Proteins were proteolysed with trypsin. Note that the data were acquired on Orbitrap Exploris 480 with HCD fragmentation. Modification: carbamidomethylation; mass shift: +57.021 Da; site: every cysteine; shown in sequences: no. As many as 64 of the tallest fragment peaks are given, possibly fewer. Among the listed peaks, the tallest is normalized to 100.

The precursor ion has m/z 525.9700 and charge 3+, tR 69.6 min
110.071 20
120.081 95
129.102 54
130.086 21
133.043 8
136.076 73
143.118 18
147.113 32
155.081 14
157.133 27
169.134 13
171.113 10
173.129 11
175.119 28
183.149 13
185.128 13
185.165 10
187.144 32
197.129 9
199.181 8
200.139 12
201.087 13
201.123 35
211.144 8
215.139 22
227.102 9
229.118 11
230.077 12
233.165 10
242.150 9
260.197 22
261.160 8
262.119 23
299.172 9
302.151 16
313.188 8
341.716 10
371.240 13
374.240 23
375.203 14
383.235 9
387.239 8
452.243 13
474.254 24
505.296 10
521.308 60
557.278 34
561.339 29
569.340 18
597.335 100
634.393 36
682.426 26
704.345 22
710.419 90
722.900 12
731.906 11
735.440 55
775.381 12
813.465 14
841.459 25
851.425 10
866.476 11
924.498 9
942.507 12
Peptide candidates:
1) LTRPELMTLFNLK 99%
Modifications: none
Theoretical neutral mass: 1574.8854 Da
Precursor mass error: +1.7 ppm
Explained intensity: 60%
Cleavages seen: 11 of 12
Residues whose order the peaks leave open: P4-E5
Interpreted peaks:
| m/z | ion |
|---|---|
| 597.335 | b5 |
| 120.081 | F immonium |
| 710.419 | b6 |
| 521.308 | y4 |
| 735.440 | y6 |
| 129.102 | y1-H2O |
| 634.393 | y5 |
| 187.144 | a2 |
| 147.113 | y1 |
| 682.426 | a6 |
| 841.459 | b7 |
| 262.119 | int(FN) |
| 374.240 | y3 |
| 215.139 | b2 |
| 260.197 | y2 |
| 130.086 | y1-NH3 |
| 569.340 | a5 |
| 813.465 | a7 |
| 375.203 | int(LFN) |
| 371.240 | b3 |
| 722.900 | y12-H2O^2 |
| 942.507 | b8 |
| 866.476 | y7 |
| 731.906 | y12^2 |
| 197.129 | b2-H2O |
| 924.498 | b8-H2O |
| 227.102 | int(PE) |
| 299.172 | b5^2 |
| 261.160 | y4^2 |